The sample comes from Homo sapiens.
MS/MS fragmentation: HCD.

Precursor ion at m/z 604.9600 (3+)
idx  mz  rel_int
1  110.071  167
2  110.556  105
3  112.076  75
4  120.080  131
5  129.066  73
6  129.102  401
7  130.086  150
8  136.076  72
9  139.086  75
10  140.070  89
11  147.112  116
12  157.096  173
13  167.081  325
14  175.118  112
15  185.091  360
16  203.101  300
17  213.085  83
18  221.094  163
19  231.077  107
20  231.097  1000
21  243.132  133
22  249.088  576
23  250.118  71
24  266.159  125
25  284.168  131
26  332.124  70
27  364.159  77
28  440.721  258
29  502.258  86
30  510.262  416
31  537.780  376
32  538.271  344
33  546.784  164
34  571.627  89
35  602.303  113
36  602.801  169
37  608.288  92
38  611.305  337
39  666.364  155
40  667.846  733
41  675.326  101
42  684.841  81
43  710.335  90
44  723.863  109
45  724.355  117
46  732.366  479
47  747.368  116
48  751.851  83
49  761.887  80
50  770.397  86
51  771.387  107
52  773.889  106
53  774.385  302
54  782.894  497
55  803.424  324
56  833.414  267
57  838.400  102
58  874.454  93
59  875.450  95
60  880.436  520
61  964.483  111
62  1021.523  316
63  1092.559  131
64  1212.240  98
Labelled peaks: 110.071 immonium H, 120.080 immonium F, 129.102 y1-H2O, 130.086 y1-NH3, 147.112 y1, 185.091 b2-CH4SO, 203.101 int. TT, 213.085 int. TE-H2O, 221.094 a2, 231.077 b2-H2O, 231.097 int. TE, 243.132 int. EL, 249.088 b2, 266.159 y2-H2O, 284.168 y2, 332.124 b3-H2O, 364.159 int. PEH, 502.258 y8-H2O^2+, 510.262 y4, 537.780 y9-H2O^2+, 538.271 y9-NH3^2+, 546.784 y9^2+, 602.303 y10-H2O^2+, 611.305 y10^2+, 666.364 y5, 667.846 y11^2+, 732.366 y12^2+, 773.889 y13-H2O^2+, 782.894 y13^2+, 803.424 y6, 833.414 y14^2+, 874.454 y7, 875.450 y7 iso1, 1021.523 y8, 1092.559 y9
Ranking:
1. M[+15.9949]TTELEAFAHRPEHK (99%)
Modifications: oxidation on M1 | From protein: Caspase-1 (CASP1, P29466) | Location: 211-225 | Stretches of unproven order: P12-E13